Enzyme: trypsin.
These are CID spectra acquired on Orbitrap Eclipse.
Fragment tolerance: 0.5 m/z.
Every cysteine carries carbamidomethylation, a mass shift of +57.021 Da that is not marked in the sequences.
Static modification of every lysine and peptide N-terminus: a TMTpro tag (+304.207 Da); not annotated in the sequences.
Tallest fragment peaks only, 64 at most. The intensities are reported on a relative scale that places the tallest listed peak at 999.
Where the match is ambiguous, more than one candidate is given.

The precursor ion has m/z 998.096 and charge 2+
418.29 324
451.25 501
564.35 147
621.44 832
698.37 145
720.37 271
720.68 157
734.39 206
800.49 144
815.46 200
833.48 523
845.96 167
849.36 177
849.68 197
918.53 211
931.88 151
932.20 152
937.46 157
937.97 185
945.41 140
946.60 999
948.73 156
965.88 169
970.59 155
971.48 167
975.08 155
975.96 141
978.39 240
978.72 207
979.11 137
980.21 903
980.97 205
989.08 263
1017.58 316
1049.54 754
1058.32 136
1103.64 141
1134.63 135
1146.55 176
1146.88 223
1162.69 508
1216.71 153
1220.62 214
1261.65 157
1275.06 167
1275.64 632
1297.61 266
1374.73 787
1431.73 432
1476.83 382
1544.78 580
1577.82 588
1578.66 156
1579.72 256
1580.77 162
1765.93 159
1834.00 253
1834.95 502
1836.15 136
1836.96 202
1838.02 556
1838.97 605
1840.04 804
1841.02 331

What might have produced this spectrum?
LTGGTVIAEEVGLK
Reliability: probable, 90%
Next best: n/a

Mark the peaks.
{"946.60": "b7", "621.44": "y3", "1374.73": "b11", "1049.54": "y7", "1275.64": "b10", "1577.82": "y13", "1544.78": "b13", "833.48": "b6", "1162.69": "y8", "451.25": "y1", "1431.73": "b12", "1476.83": "y12", "418.29": "b1", "1017.58": "b8", "720.37": "y4", "989.08": "precursor-H2O(2+)", "918.53": "a7", "978.72": "y6", "734.39": "b5", "815.46": "b6-H2O", "849.68": "y5", "1146.55": "b9", "1261.65": "y9", "1578.66": "y13 13C", "564.35": "y2"}

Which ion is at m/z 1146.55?
At m/z 1146.55: b9, corresponding to the first 9 residues (LTGGTVIAE), charge 1+.